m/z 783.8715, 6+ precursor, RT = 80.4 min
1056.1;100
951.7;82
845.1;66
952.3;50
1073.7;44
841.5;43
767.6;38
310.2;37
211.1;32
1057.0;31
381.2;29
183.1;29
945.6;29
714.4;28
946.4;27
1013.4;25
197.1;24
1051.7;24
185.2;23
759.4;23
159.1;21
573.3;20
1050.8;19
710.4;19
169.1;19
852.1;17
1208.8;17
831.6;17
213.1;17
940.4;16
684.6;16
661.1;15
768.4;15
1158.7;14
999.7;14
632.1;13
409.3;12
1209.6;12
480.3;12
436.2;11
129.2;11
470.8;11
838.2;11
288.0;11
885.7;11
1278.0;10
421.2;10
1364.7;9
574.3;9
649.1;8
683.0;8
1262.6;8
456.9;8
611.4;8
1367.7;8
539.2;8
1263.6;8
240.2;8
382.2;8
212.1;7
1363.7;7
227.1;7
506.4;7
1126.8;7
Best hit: VPLVAPEDLRDDVIENAPTTHTEEYSGEEKTWMWWHNFR
Match confidence: 99%
Other candidates: none
PTMs: none
Molecular formula: C211H305N55O66S
Error: -1.4 ppm
Matched intensity: 44%
Cleavages seen: 18 of 38
Protein: Protein arginine N-methyltransferase 5 (Prmt5, A0A0R4J049)
Position in protein: 155-193
Species: Mus musculus
Measured neutral mass: 4697.185 Da
Order not shown by the fragments: V1-P2, P6-D12, N16-A17, P18-T19, H21-K30, N37-R39
Interpreted peaks: y3 436.2, y4 573.3, y5 759.4, y6 945.6, y7++ 539.2, y8 1262.6, y9 1363.7, y19+++ 852.1, y20+++ 885.7, y22+++ 951.7, y24+++ 1013.4, y25+++ 1056.1, b2 197.1, b3 310.2, b4 409.3, b5 480.3, b12++ 661.1, b13++ 710.4, b15++ 831.6, b20++ 1073.7, a2 169.1, imm. W 159.1, y4 M+1 574.3, y8 M+1 1263.6

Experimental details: Origin (species): Mus musculus. Sample conditions: strain: TX1072 female embryonic stem cell line or derived clone; material: embryonic stem cell nuclear extract; extract: anti-FLAG immunoprecipitation, on-bead digest. Digestion was done with trypsin. The instrument in this experiment was Orbitrap Fusion; ions were fragmented by HCD. Fragment masses are of low resolution, good to about 0.5 m/z.